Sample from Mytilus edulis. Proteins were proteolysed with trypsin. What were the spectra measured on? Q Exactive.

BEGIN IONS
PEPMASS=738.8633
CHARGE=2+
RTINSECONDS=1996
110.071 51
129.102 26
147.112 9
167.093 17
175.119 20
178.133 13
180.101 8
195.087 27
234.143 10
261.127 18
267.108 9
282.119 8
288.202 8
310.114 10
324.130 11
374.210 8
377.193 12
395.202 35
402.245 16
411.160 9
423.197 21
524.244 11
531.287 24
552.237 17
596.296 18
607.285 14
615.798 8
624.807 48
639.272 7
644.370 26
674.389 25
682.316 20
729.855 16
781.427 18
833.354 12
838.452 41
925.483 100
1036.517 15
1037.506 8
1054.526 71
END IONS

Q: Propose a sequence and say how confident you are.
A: LDGHESGHIENIR
Probability correct: 99%

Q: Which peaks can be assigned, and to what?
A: 925.483 -> y8; 1054.526 -> y9; 110.071 -> imm H; 624.807 -> y11^2; 838.452 -> y7; 395.202 -> a4; 195.087 -> int GH; 644.370 -> y5; 531.287 -> y4; 423.197 -> b4; 682.316 -> y12^2; 175.119 -> y1; 781.427 -> y6; 596.296 -> y10^2; 167.093 -> int GH-28; 552.237 -> b5; 729.855 -> prec-18^2; 402.245 -> y3; 1036.517 -> y9-18; 833.354 -> b8; 324.130 -> int GHE; 524.244 -> a5; 310.114 -> int DGH; 411.160 -> int GHES; 267.108 -> int HE; 282.119 -> int SGH; 615.798 -> y11-18^2; 288.202 -> y2; 1037.506 -> y9-17; 639.272 -> b6

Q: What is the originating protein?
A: PH-4 (MEDL_52365, A0A8S3U984), residues 50 to 62.

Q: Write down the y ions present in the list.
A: y1, y2, y3, y4, y5, y6, y7, y8, y9, y10, y11 and y12.